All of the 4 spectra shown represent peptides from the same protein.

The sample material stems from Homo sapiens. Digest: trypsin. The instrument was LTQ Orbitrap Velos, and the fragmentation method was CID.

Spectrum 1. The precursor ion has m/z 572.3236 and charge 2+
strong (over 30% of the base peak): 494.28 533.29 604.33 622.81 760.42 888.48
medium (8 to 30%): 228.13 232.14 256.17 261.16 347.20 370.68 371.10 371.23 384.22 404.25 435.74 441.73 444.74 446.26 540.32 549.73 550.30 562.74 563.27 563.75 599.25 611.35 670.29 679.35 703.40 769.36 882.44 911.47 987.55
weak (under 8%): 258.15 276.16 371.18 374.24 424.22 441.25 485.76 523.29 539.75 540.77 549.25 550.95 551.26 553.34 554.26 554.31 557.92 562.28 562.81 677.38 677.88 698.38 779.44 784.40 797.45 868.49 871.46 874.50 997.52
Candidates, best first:
1) GVVQGVASVAEK (prob. 0.99)
Identified fragments: [(228.13, "internal-VQ"), (256.17, "b3"), (258.15, "y2-H2O"), (276.16, "y2"), (347.20, "y3"), (384.22, "b4"), (424.22, "b5-NH3"), (435.74, "y9-H2O++"), (441.25, "b5"), (444.74, "y9++"), (446.26, "y4"), (485.76, "y10-NH3++"), (494.28, "y10++"), (523.29, "b6-NH3"), (533.29, "y5"), (540.32, "b6"), (604.33, "y6"), (611.35, "b7"), (698.38, "b8"), (703.40, "y7"), (760.42, "y8"), (779.44, "b9-H2O"), (797.45, "b9"), (868.49, "b10"), (871.46, "y9-NH3"), (888.48, "y9"), (987.55, "y10"), (997.52, "b11")]

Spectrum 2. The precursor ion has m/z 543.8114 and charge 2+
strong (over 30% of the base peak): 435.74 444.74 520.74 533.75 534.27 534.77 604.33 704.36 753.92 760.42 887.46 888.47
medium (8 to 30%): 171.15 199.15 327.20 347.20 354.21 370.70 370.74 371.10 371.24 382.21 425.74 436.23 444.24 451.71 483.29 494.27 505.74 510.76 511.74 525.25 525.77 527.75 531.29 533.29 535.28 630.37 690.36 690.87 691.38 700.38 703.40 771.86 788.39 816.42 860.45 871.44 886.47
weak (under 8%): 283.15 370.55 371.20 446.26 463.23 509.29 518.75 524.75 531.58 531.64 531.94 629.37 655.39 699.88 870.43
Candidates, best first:
1) VVQGVASVAEK (prob. 0.99)
Identified fragments: [(171.15, "a2"), (199.15, "b2"), (327.20, "b3"), (347.20, "y3"), (435.74, "y9-H2O++"), (436.23, "y9-NH3++"), (444.74, "y9++"), (446.26, "y4"), (483.29, "b5"), (494.27, "y10++"), (533.29, "y5"), (604.33, "y6"), (703.40, "y7"), (760.42, "y8"), (871.44, "y9-NH3"), (888.47, "y9")]

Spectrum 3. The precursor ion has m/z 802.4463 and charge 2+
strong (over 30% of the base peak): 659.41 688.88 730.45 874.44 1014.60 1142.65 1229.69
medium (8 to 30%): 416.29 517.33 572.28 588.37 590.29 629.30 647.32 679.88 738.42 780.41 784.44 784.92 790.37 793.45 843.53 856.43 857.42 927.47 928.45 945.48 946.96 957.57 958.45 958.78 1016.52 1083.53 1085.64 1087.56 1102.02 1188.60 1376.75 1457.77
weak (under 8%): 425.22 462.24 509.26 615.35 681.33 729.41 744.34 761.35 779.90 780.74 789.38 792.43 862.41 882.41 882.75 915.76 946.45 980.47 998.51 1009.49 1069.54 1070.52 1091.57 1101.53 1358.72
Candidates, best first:
1) GAVFSGAGNIAAATGLVK (prob. 0.99)
Identified fragments: [(416.29, "y4"), (517.33, "y5"), (572.28, "b7-H2O"), (588.37, "y6"), (590.29, "b7"), (615.35, "y14++"), (629.30, "b8-H2O"), (647.32, "b8"), (659.41, "y7"), (679.88, "y15-H2O++"), (688.88, "y15++"), (729.41, "y16-H2O++"), (730.45, "y8"), (761.35, "b9"), (793.45, "p-H2O++"), (843.53, "y9"), (856.43, "b10-H2O"), (857.42, "b10-NH3"), (874.44, "b10"), (927.47, "b11-H2O"), (928.45, "b11-NH3"), (945.48, "b11"), (957.57, "y10"), (998.51, "b12-H2O"), (1014.60, "y11"), (1016.52, "b12"), (1069.54, "b13-H2O"), (1070.52, "b13-NH3"), (1085.64, "y12"), (1087.56, "b13"), (1142.65, "y13"), (1188.60, "b14"), (1229.69, "y14"), (1358.72, "b16"), (1376.75, "y15"), (1457.77, "b17")]

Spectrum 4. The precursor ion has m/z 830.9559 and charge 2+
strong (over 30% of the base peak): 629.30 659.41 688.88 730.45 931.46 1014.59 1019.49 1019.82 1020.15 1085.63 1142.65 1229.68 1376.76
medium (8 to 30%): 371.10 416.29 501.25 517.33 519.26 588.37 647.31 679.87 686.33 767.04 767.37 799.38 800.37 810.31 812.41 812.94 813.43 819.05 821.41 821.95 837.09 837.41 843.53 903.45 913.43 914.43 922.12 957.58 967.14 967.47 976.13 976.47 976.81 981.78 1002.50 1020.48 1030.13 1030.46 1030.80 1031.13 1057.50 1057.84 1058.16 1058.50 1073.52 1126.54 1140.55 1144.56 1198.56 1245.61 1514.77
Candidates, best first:
1) GGAVFSGAGNIAAATGLVK (prob. 0.99)
Identified fragments: [(416.29, "y4"), (501.25, "b6-H2O"), (517.33, "y5"), (519.26, "b6"), (588.37, "y6"), (629.30, "b8-H2O"), (647.31, "b8"), (659.41, "y7"), (679.87, "y15-H2O++"), (686.33, "b9-H2O"), (688.88, "y15++"), (730.45, "y8"), (800.37, "b10-H2O"), (821.95, "p-H2O++"), (843.53, "y9"), (914.43, "b11-NH3"), (931.46, "b11"), (957.58, "y10"), (1002.50, "b12"), (1014.59, "y11"), (1073.52, "b13"), (1085.63, "y12"), (1142.65, "y13"), (1144.56, "b14"), (1229.68, "y14"), (1245.61, "b15"), (1376.76, "y15")]

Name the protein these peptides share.
Beta-synuclein (SNCB, Q16143).

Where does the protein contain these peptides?
GVVQGVASVAEK (47-58), VVQGVASVAEK (48-58), GGAVFSGAGNIAAATGLVK (67-85), GAVFSGAGNIAAATGLVK (68-85).

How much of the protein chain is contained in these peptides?
Sequence coverage is 23% (31 of 134 residues).